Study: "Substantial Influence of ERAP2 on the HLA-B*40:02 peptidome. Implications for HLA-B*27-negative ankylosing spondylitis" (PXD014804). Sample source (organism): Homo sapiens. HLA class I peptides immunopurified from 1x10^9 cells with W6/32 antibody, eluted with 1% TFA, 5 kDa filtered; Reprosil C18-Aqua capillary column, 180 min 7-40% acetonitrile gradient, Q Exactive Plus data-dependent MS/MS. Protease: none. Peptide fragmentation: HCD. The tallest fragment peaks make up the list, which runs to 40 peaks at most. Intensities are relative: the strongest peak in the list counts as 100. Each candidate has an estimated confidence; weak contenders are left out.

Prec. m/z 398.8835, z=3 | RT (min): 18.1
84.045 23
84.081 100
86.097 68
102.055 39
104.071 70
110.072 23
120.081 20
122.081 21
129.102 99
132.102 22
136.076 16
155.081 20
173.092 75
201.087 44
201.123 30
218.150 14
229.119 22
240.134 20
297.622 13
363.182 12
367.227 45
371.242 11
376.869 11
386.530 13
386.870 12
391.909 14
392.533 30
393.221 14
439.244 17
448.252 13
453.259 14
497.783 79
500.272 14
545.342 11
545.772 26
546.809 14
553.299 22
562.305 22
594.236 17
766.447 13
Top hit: AEVEEKYKKA [0.99]
PTMs: none
Formula: C53H87N13O18
Bonds covered: 6 of 9
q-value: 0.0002
Peak annotations:
- E-18 immonium, 84.045
- K-17 immonium, 84.081
- E immonium, 102.055
- Y immonium, 136.076
- a2, 173.092
- b2, 201.087
- y2-17, 201.123
- y2, 218.150
- y7-18^2, 439.244
- y7^2, 448.252
- y8^2, 497.783
- b9^2, 553.299
- y9^2, 562.305
- y6, 766.447